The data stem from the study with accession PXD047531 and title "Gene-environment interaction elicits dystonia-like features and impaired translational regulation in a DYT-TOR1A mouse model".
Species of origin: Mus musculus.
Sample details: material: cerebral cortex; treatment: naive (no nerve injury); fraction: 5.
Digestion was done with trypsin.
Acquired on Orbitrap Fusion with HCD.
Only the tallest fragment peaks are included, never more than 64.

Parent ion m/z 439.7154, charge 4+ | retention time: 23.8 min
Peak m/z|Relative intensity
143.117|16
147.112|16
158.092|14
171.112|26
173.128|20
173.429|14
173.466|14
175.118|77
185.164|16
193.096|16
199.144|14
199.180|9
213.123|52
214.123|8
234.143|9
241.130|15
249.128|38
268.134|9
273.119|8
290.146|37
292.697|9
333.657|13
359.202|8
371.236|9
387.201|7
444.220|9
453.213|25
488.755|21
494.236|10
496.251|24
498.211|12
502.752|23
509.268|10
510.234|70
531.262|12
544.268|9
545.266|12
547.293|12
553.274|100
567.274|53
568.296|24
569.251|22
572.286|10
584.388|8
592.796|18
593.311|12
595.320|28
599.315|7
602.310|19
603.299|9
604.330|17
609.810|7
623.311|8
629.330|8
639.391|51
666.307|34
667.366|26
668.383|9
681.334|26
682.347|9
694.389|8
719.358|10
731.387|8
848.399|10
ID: TREGQFREELGYDR, 99%
Cleavages seen: 10 of 13 | Source protein: Membrane protein MLC1 (Mlc1, Q8VHK5) | Position in protein: 2-15 | Taxon: Mus musculus | Neutral mass: 1754.832 Da | Order not fixed by the main ion series: T1-E3, R7-E8
Assigned peaks:
158.09	y1-NH3
175.12	y1
241.13	b2-NH3
273.12	y2-NH3
290.15	y2
359.20	a3
387.20	b3
444.22	b4
453.21	y3
494.24	b8-NH3++
502.75	b8++
510.23	y4
567.27	b9++
572.29	b5
592.80	y9++
623.31	y5
719.36	b6